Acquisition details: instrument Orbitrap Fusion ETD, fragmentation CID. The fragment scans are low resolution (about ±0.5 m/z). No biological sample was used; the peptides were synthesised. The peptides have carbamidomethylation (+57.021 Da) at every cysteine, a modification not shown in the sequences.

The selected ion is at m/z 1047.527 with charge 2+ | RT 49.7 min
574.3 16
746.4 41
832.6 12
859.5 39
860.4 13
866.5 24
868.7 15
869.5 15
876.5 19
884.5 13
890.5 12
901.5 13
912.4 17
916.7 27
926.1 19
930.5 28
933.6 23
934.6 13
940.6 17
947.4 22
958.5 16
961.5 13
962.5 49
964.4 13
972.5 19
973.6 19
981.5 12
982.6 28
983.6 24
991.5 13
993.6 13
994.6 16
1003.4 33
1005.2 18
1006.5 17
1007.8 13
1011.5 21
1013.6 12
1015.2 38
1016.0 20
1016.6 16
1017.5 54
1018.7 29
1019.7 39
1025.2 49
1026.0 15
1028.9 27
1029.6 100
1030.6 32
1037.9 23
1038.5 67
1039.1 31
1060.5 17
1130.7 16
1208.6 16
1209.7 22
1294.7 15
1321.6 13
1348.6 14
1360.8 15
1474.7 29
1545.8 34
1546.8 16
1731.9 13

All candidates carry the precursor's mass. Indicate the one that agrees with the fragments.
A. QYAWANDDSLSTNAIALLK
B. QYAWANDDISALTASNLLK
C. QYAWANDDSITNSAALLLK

B; QYAWANDDISALTASNLLK. b and y ion matches: 10 for A, 15 for B and 10 for C.

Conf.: 0.99
Matched peaks: 574.3 [y(5)], 746.4 [y(7)], 859.5 [y(8)], 860.4 [y(8) 13C], 866.5 [y(16)++], 930.5 [y(9)], 947.4 [b(8)-NH3], 964.4 [b(8)], 1017.5 [y(10)], 1018.7 [y(10) 13C], 1038.5 [parent-H2O++], 1060.5 [b(9)-NH3], 1130.7 [y(11)], 1348.6 [b(12)], 1360.8 [y(13)], 1474.7 [y(14)], 1545.8 [y(15)], 1546.8 [y(15) 13C], 1731.9 [y(16)]